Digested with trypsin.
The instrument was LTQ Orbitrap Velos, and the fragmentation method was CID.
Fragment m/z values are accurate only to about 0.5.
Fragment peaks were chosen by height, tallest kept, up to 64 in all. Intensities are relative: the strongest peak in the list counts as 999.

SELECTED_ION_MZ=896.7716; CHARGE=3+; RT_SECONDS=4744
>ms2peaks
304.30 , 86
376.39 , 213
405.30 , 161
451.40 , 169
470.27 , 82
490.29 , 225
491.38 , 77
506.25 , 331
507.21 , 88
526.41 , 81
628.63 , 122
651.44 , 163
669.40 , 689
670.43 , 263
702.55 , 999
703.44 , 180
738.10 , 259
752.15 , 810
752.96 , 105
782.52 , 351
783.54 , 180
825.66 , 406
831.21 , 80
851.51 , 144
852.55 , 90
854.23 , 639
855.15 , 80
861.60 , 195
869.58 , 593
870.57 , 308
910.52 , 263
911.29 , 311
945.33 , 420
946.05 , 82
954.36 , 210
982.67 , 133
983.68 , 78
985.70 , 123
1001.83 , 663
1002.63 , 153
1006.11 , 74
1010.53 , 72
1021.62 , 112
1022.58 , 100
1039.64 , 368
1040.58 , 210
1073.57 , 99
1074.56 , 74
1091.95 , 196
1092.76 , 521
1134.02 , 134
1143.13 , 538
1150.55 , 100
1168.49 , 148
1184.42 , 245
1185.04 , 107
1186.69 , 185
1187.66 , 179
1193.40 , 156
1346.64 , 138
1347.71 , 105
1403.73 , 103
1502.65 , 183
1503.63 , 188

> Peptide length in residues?
Peptide length = 21 residues.

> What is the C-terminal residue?
R, that is, arginine.

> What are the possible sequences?
* (+304.21)-ANPDPNC(+57.02)C(+57.02)LGVFGLSLYTTER (prob. 99%)

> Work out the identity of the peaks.
y2	304.30
b1	376.39
y3	405.30
b2	490.29
b2 isotope	491.38
y4	506.25
y4 isotope	507.21
y5-18	651.44
y5	669.40
y5 isotope	670.43
b10^2 or b4	702.55
b11^2	752.15
y6	782.52
y6 isotope	783.54
b12^2	825.66
y7-18	851.51
b13^2	854.23
y7	869.58
y7 isotope	870.57
b14^2	910.52
y16^2 or b15-18^2	945.33
b15^2	954.36
y8	982.67
y8 isotope	983.68
b16-18^2	1001.83
b16^2	1010.53
y9-18	1021.62
y9	1039.64
y9 isotope	1040.58
b7	1073.57
b7 isotope	1074.56
y10	1186.69
b19^2	1193.40
b9	1346.64
b9 isotope	1347.71
b10	1403.73